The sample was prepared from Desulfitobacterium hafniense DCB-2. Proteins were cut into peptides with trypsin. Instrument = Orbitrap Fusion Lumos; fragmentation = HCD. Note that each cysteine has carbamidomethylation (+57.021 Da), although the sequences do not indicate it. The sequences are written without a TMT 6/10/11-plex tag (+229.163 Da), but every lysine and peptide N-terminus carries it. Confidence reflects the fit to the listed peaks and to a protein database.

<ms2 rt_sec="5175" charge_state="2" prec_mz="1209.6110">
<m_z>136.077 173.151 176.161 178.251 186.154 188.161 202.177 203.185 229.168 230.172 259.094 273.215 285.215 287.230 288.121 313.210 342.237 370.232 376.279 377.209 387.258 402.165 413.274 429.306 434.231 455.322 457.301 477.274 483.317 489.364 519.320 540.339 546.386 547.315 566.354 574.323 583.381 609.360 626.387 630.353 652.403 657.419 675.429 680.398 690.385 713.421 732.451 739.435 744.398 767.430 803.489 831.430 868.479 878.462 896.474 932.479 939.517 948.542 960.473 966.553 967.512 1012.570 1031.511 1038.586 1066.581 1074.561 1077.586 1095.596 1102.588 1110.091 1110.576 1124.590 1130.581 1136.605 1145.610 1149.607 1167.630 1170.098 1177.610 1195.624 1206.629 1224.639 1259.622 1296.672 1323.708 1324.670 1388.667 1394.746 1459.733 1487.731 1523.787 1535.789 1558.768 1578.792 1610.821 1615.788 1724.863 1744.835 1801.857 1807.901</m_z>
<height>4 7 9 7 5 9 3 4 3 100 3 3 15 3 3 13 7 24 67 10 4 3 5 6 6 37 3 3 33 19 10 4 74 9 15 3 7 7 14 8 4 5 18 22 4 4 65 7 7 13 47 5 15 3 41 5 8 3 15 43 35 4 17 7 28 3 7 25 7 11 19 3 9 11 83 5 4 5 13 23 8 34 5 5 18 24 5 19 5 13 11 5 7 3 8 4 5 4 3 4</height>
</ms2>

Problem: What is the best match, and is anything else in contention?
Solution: M[+15.9949]GLM[+15.9949]NSEAVEEYAGEGLK
P(correct): 0.99

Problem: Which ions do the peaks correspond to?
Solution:
ion	m/z
y1	376.279
y2	489.364
y3	546.386
y4	675.429
y5	732.451
y6	803.489
y7	966.553
y8	1095.596
y9	1224.639
y10	1323.708
y11	1394.746
y12	1523.787
y13	1610.821
y14	1724.863
b1	377.209
b2	434.231
b3	547.315
y4-18	657.419
y7-18	948.542
y8-18	1077.586
y9-18	1206.629
y15-64	1807.901
b2-64	370.232
b3-64	483.317
b4-64	630.353
b5-64	744.398
b6-64	831.430
b7-64	960.473
b8-64	1031.511
b9-64	1130.581
b10-64	1259.622
b11-64	1388.667
a3	519.320
p-64^2	1177.610
int SEA	288.121
int NSEA	402.165
immonium Y	136.077
intact tag	230.172